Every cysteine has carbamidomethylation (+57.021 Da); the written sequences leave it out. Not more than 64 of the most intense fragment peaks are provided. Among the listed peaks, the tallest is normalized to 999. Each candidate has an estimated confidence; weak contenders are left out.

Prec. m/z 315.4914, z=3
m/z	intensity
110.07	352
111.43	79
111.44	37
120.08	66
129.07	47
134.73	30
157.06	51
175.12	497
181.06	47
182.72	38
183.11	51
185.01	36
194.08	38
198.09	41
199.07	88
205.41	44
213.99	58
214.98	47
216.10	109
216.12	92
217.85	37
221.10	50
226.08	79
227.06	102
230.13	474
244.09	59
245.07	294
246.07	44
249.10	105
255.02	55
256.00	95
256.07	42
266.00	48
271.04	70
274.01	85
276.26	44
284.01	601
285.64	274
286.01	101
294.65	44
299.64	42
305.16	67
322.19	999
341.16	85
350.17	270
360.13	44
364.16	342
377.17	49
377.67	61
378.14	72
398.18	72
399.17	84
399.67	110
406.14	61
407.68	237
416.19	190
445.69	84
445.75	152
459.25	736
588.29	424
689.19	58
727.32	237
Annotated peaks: 175.12 [y1]; 322.19 [y2]; 459.25 [y3]; 230.13 [y3^2+]; 588.29 [y4]; 294.65 [y4^2+]; 416.19 [y6^2+]; 305.16 [y2-NH3]; 285.64 [y4-H2O^2+]; 350.17 [y5-H2O^2+]; 407.68 [y6-NH3^2+]; 377.17 [b6-NH3^2+]; 216.10 [int(NE-CO)]; 226.08 [int(NE-H2O)]; 244.09 [int(NE)]; 110.07 [imm(H)]; 120.08 [imm(F)]
Top hit: LNEEHFR
Estimated confidence: 98%
Mods: none; Precursor error: +1.3 ppm; Share of listed intensity explained: 55%; Cleavages seen: 5 of 6; Protein: Methionine synthase (MTR, Q99707); Position in protein: 46-52; Residues whose order the peaks leave open: N2-E3

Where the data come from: Sample from Homo sapiens. Protease: trypsin. Fragmentation method: HCD.